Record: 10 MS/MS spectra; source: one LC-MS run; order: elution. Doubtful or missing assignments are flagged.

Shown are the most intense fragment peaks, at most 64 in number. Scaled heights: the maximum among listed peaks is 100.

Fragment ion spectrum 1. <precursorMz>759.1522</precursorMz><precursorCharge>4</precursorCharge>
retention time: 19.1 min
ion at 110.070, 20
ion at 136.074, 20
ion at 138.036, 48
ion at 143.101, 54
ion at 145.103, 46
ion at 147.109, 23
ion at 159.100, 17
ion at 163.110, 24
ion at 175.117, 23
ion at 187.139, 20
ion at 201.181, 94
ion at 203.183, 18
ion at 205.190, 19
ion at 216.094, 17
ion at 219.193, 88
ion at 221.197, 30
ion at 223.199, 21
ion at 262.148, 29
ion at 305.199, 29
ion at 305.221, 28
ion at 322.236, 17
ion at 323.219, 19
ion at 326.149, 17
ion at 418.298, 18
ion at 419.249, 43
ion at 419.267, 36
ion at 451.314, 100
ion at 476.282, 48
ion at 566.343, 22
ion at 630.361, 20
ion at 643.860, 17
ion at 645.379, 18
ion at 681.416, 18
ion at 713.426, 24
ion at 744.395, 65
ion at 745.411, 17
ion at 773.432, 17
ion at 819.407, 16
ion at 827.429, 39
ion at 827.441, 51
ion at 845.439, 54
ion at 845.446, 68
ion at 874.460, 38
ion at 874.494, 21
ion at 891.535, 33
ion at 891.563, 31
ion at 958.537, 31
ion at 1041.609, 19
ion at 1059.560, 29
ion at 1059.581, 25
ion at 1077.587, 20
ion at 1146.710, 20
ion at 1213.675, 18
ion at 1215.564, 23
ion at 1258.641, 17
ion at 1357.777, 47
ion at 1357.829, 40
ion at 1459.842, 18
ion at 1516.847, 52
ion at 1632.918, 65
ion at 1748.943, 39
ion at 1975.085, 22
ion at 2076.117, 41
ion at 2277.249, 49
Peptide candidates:
1. (itraq8)-NGPGNTLTNLDSSTPDK(itraq8)FDK(itraq8) 0.99
Mods: an iTRAQ 8-plex tag on the N-terminus, an iTRAQ 8-plex tag on K17 and an iTRAQ 8-plex tag on K20
Molecular formula: C110[13C]21H213N34[15N]3O44
Precursor error: -12.7 ppm
Protein match: Peroxidase (Ahy_A04g020871, A0A445DIR8)
Order not fixed by the main ion series: P3-G4, N9-L10, S13-T14, P15-K17
Fragment annotation:
m/z 326.15: GPGN internal
m/z 419.25: b(1)
m/z 451.31: y(1)
m/z 476.28: b(2)
m/z 566.34: y(2)
m/z 630.36: b(4)
m/z 713.43: y(3)
m/z 744.40: b(5)
m/z 773.43: y(8)++
m/z 827.43: b(6)-H2O
m/z 845.44: b(6)
m/z 874.46: y(10)++
m/z 958.54: b(7)
m/z 1059.58: b(8)
m/z 1357.78: y(6)
m/z 1632.92: y(9)
m/z 1975.09: y(12)
m/z 2076.12: y(13)

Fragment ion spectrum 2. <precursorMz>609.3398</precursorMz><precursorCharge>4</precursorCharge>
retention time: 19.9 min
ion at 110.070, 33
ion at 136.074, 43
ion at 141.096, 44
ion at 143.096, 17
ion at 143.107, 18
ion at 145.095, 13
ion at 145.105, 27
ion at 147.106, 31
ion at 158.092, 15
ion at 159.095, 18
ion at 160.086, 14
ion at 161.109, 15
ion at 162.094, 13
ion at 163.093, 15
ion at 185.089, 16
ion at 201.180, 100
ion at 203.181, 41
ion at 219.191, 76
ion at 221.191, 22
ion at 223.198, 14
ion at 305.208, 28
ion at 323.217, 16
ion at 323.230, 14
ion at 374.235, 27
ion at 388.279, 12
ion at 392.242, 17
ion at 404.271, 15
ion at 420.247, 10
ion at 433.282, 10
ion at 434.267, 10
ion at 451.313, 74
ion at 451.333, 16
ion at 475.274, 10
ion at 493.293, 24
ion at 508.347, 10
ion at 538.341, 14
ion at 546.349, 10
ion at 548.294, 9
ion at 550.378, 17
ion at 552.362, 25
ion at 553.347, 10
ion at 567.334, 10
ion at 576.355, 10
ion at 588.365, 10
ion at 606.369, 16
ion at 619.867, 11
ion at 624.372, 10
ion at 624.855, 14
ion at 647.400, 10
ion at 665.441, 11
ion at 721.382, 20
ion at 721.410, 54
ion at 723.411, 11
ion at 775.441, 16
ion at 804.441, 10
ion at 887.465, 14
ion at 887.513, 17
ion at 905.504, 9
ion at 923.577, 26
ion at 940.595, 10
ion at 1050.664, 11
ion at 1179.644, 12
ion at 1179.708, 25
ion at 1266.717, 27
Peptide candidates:
1. (itraq8)-K(itraq8)ADQQSILDDFNK(itraq8) 0.60
Fragment annotation:
m/z 451.31: y(1)
m/z 624.86: b(6)-H2O++
m/z 923.58: b(3)
m/z 1179.71: b(5)
m/z 1266.72: b(6)

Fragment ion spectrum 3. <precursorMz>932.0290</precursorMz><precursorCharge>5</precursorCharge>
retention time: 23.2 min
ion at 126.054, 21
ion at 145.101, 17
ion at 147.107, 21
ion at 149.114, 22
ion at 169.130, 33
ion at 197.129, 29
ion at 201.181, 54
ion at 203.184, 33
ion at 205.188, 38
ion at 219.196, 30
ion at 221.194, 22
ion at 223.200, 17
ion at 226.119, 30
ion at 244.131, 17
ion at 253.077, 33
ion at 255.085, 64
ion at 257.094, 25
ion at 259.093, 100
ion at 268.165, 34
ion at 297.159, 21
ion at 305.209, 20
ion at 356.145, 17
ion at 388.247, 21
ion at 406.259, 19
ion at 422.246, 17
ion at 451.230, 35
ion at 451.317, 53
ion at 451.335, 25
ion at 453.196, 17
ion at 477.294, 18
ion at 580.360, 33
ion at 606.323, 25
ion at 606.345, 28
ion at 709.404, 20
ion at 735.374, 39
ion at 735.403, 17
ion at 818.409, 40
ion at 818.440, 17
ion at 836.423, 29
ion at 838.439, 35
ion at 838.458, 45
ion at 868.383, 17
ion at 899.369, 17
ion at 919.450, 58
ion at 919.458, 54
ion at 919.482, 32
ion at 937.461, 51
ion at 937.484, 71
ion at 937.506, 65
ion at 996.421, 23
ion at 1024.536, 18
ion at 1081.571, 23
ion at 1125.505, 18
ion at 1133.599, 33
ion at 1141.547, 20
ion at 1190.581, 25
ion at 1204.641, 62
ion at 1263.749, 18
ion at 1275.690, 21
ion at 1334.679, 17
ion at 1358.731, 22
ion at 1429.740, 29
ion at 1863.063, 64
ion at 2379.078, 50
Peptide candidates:
1. (itraq8)-TAEETTPVAATAAEESSEVVPPPEESTEEQSSGSVEEEK(itraq8) 0.90
Mods: an iTRAQ 8-plex tag on the N-terminus and an iTRAQ 8-plex tag on K39
Molecular formula: C180[13C]14H311N47[15N]2O82
Precursor error: -21.4 ppm
Protein match: Cytochrome c oxidase subunit 6b-1 (Ahy_B07g086174, A0A444Y9E9)
Order not fixed by the main ion series: P7-V8, T11-V20, P22-S32
Fragment annotation:
m/z 226.12: AAT-H2O internal
m/z 244.13: AAT internal
m/z 268.17: PVA internal
m/z 356.15: PEE internal
m/z 406.26: b(1)
m/z 451.32: y(1)
m/z 453.20: PPEE internal
m/z 477.29: b(2)
m/z 580.36: y(2)
m/z 606.35: b(3)
m/z 709.40: y(3)
m/z 735.37: b(4)
m/z 818.41: b(5)-H2O
m/z 836.42: b(5)
m/z 838.44: y(4)
m/z 919.46: b(6)-H2O
m/z 937.48: b(6)
m/z 937.51: y(5)
m/z 1024.54: y(6)
m/z 1081.57: y(7)
m/z 1133.60: b(8)
m/z 1141.55: y(18)++
m/z 1204.64: b(9)
m/z 1275.69: b(10)
m/z 1358.73: b(11)-H2O
m/z 1429.74: b(12)-H2O
m/z 2379.08: y(19)

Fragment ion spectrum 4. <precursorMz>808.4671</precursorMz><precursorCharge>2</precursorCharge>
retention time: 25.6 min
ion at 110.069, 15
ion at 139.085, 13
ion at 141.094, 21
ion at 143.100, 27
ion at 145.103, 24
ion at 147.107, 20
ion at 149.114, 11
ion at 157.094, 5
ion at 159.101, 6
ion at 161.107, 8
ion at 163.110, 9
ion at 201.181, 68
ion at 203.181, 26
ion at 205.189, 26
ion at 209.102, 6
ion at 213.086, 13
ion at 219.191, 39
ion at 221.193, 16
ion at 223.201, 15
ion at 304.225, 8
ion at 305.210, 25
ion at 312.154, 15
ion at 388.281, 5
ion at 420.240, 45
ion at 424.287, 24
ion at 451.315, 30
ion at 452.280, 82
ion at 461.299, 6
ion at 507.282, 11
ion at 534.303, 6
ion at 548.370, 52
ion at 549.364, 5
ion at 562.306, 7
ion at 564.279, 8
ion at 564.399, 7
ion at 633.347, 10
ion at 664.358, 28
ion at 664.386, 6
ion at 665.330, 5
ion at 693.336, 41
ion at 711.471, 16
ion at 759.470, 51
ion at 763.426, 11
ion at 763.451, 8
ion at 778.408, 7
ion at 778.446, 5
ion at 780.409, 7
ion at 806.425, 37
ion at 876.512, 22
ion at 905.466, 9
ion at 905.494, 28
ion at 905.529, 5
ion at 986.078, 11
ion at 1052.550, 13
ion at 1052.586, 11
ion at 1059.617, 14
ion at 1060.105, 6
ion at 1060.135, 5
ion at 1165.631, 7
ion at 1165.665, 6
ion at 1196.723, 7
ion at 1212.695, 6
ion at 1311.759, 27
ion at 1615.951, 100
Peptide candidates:
1. (itraq8)-DSGELVFLK(itraq8) 0.99
Mods: an iTRAQ 8-plex tag on the N-terminus and an iTRAQ 8-plex tag on K9
Molecular formula: C60[13C]14H122N16[15N]2O21
Precursor error: -15.2 ppm
Order not fixed by the main ion series: S2-E4
Fragment annotation:
m/z 420.24: b(1)
m/z 451.32: y(1)
m/z 564.40: y(2)
m/z 693.34: b(4)
m/z 711.47: y(3)
m/z 806.43: b(5)
m/z 905.49: b(6)
m/z 1052.55: b(7)
m/z 1165.63: b(8)
m/z 1196.72: y(8)
m/z 1615.95: precursor
Likely co-fragmented peptide: (itraq8)-FPDVIHAFK(itraq8)PNPK(itraq8) (3+), giving y(2) 548.37, b(3) 664.36, y(4) 759.47, b(4) 763.43, b(5) 876.51

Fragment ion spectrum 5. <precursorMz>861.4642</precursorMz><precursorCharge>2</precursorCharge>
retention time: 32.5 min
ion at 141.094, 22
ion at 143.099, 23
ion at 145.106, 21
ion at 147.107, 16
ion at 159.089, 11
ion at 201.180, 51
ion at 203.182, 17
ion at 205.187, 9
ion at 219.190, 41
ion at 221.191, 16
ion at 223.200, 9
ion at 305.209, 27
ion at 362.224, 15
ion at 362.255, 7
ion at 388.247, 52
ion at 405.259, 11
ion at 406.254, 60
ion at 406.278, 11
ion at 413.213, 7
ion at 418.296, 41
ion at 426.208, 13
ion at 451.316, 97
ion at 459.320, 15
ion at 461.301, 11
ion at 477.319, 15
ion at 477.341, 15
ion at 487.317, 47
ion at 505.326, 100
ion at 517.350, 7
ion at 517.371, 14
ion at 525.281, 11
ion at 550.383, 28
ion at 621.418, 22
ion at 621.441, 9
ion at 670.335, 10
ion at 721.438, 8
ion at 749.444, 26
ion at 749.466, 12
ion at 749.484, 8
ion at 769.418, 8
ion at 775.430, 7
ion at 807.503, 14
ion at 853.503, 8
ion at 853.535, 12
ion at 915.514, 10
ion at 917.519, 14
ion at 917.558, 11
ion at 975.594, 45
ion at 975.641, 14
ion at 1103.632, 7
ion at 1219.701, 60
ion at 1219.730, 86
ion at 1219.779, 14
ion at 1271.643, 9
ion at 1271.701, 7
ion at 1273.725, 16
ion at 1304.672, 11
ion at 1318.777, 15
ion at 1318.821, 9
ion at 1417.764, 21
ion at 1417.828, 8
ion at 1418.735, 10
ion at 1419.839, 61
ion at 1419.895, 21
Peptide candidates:
1. (itraq8)-LVEESFFDK(itraq8) 0.55
Fragment annotation:
m/z 418.30: b(1)
m/z 451.32: y(1)
m/z 517.37: b(2)
m/z 1271.64: b(8)
m/z 1304.67: y(8)

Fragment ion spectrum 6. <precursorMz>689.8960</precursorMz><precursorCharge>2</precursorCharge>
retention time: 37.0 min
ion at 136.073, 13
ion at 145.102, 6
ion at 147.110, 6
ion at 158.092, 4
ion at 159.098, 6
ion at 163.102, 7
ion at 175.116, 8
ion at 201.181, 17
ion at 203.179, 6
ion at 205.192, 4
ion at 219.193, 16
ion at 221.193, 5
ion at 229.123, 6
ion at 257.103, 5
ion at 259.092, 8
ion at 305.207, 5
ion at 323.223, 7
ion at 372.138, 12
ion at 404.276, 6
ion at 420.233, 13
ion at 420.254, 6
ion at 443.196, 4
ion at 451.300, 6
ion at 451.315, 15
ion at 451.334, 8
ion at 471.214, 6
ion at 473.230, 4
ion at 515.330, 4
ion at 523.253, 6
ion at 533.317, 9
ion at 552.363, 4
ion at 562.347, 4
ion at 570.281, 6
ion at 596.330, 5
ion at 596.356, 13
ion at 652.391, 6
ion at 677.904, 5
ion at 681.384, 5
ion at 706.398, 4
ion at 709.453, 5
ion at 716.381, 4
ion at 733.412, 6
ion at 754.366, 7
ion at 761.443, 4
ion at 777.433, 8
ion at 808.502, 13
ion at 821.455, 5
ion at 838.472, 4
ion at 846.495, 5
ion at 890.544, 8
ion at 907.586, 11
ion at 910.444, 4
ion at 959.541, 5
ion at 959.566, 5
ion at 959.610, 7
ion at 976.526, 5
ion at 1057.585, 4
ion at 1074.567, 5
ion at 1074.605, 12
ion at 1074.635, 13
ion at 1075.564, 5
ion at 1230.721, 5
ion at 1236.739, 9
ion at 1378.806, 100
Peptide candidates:
1. (itraq8)-DLIMILNSR 0.90
Mods: an iTRAQ 8-plex tag on the N-terminus
Molecular formula: C53[13C]7H107N16[15N]O17S
Precursor error: -13.2 ppm
Order not fixed by the main ion series: L6-S8
Fragment annotation:
m/z 158.09: y(1)-NH3
m/z 175.12: y(1)
m/z 420.23: b(1)
m/z 533.32: b(2)
m/z 681.38: precursor-NH3++
m/z 716.38: y(6)-NH3
m/z 733.41: y(6)
m/z 777.43: b(4)
m/z 846.50: y(7)
m/z 890.54: b(5)
m/z 959.57: y(8)

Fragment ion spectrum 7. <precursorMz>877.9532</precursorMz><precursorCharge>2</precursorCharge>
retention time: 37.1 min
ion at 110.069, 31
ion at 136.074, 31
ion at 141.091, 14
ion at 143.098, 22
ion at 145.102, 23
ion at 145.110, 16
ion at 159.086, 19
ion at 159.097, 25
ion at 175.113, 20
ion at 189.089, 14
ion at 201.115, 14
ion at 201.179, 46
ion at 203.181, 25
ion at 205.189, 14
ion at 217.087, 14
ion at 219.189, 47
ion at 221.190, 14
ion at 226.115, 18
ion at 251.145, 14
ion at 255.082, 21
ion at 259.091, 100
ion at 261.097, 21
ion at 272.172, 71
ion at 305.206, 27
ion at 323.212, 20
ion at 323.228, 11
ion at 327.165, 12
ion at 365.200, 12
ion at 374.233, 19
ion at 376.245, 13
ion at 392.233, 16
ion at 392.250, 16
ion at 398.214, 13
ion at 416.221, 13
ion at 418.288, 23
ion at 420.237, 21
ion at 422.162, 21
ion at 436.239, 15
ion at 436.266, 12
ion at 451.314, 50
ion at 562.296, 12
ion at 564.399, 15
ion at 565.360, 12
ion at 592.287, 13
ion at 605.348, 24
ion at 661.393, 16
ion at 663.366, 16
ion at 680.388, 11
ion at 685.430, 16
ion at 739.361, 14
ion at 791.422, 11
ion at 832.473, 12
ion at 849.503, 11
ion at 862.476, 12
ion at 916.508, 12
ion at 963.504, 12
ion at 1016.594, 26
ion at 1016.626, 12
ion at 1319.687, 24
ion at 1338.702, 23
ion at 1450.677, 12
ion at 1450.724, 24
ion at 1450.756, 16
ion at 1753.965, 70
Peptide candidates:
1. (itraq8)-MGMDALQVFPVSR 0.90
Mods: an iTRAQ 8-plex tag on the N-terminus
Molecular formula: C70[13C]7H127N20[15N]O21S2
Precursor error: -13.9 ppm
Order not fixed by the main ion series: G2-D4, A5-L6, Q7-V8, F9-R13
Fragment annotation:
m/z 605.35: y(5)
m/z 832.47: y(7)
m/z 1016.59: y(9)
m/z 1319.69: y(12)

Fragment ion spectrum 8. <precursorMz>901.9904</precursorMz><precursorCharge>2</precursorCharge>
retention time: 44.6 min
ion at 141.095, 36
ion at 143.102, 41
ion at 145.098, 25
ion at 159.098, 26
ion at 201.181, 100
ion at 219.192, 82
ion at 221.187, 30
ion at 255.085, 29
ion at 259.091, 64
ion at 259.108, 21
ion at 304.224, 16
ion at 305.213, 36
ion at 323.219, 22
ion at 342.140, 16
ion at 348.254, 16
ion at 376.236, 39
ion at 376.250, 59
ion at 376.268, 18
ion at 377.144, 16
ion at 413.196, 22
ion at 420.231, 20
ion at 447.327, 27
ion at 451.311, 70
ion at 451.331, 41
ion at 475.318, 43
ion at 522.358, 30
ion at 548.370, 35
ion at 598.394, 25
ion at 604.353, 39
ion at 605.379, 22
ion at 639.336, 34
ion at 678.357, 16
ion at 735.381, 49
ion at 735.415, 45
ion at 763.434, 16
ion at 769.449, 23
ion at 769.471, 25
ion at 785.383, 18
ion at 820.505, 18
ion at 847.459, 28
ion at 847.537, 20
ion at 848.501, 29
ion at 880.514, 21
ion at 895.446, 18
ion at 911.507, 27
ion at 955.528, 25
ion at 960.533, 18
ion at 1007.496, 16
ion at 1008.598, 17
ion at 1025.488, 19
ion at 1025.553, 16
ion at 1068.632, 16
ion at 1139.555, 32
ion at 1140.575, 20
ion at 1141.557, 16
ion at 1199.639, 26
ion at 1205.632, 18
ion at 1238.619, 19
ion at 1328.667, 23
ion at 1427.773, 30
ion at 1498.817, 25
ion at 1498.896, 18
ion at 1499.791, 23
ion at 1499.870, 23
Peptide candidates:
1. (itraq8)-AVEMIWGNFK(itraq8) 0.99
Mods: an iTRAQ 8-plex tag on the N-terminus and an iTRAQ 8-plex tag on K10
Molecular formula: C70[13C]14H131N19[15N]2O20S
Precursor error: -19.3 ppm
Order not fixed by the main ion series: G7-N8
Fragment annotation:
m/z 305.21: whole tag
m/z 348.25: a(1)
m/z 376.25: b(1)
m/z 447.33: a(2)
m/z 451.31: y(1)
m/z 475.32: b(2)
m/z 598.39: y(2)
m/z 604.35: b(3)
m/z 735.42: b(4)
m/z 769.45: y(4)
m/z 848.50: b(5)
m/z 955.53: y(5)
m/z 1068.63: y(6)
m/z 1199.64: y(7)
m/z 1205.63: b(8)
m/z 1427.77: y(9)

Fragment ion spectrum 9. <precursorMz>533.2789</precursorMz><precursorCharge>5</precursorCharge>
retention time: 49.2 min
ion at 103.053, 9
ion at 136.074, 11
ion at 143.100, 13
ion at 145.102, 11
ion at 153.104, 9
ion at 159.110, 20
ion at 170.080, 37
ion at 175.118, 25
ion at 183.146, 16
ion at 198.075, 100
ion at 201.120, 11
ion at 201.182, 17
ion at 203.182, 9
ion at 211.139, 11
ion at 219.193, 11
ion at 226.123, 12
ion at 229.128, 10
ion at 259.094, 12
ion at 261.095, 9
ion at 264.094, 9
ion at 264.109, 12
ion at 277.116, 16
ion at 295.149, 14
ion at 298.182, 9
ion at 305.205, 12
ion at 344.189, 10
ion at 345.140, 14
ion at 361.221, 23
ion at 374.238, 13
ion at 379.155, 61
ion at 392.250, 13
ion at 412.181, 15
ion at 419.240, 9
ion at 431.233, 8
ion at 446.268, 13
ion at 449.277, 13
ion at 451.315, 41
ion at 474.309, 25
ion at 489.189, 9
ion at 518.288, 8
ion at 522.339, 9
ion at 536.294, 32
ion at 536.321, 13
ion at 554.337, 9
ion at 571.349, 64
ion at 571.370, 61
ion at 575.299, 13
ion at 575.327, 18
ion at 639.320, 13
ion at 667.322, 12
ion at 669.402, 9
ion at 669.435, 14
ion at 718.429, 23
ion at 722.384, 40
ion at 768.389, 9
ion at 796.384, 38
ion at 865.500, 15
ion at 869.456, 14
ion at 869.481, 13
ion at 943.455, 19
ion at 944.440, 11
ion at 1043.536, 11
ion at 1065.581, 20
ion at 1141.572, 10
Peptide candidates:
1. (itraq8)-SGSMEFVVPQADSSAFFPISVR 0.99
Mods: an iTRAQ 8-plex tag on the N-terminus
Molecular formula: C113[13C]7H184N29[15N]O36S
Precursor error: +6.2 ppm
Order not fixed by the main ion series: G2-S3, M4-E5, P9-A15, S20-V21
Fragment annotation:
m/z 175.12: y(1)
m/z 344.19: y(3)-NH3
m/z 361.22: y(3)
m/z 392.25: b(1)
m/z 474.31: y(4)
m/z 518.29: b(3)-H2O
m/z 536.29: b(3)
m/z 554.34: y(5)-NH3
m/z 571.35: y(5)
m/z 718.43: y(6)
m/z 768.39: a(5)
m/z 796.38: b(5)
m/z 865.50: y(7)
m/z 943.46: b(6)
m/z 1141.57: b(8)

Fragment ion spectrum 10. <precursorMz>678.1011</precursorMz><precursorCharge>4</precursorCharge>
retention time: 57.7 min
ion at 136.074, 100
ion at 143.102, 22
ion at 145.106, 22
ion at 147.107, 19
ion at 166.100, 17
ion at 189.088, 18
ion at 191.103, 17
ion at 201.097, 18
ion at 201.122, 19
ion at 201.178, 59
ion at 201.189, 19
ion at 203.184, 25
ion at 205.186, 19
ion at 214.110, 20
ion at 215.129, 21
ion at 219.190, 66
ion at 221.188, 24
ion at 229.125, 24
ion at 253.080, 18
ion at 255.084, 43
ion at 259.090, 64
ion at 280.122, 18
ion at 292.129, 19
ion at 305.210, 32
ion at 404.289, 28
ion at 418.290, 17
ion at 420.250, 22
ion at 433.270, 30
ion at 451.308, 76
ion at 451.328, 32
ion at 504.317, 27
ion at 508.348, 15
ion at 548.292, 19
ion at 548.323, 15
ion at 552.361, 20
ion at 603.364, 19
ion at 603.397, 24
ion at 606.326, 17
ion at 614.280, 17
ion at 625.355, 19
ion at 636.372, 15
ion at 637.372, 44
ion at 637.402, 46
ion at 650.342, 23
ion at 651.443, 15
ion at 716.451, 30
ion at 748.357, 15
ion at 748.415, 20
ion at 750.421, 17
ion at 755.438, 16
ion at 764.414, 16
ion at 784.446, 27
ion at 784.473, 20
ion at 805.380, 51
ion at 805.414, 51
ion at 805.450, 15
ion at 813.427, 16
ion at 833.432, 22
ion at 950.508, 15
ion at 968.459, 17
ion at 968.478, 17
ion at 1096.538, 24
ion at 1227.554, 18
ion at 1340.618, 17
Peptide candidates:
1. (itraq8)-DAGEAGYQMLQSIGSLFGEK(itraq8) 0.90
Mods: an iTRAQ 8-plex tag on the N-terminus and an iTRAQ 8-plex tag on K20
Molecular formula: C105[13C]14H189N29[15N]2O38S
Precursor error: -6.9 ppm
Order not fixed by the main ion series: D1-G3, E4-G6, Q11-L16, G18-E19
Fragment annotation:
m/z 136.07: imm. Y
m/z 305.21: whole tag
m/z 451.31: y(1)
m/z 548.29: b(3)
m/z 637.37: y(3)
m/z 784.45: y(4)
m/z 805.41: b(6)
m/z 968.46: b(7)
m/z 1096.54: b(8)
m/z 1227.55: b(9)
m/z 1340.62: b(10)

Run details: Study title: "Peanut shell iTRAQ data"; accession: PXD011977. Sample from Arachis hypogaea. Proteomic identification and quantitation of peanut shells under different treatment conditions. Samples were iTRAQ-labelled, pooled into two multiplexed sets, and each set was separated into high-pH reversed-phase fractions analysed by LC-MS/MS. Sample conditions: run type: fraction series; material: shell; extract: high-pH reversed-phase peptide fraction; itraq channels: mixed treatment conditions. The peptides come from proteins digested with trypsin. Acquisition instrument: TripleTOF 5600.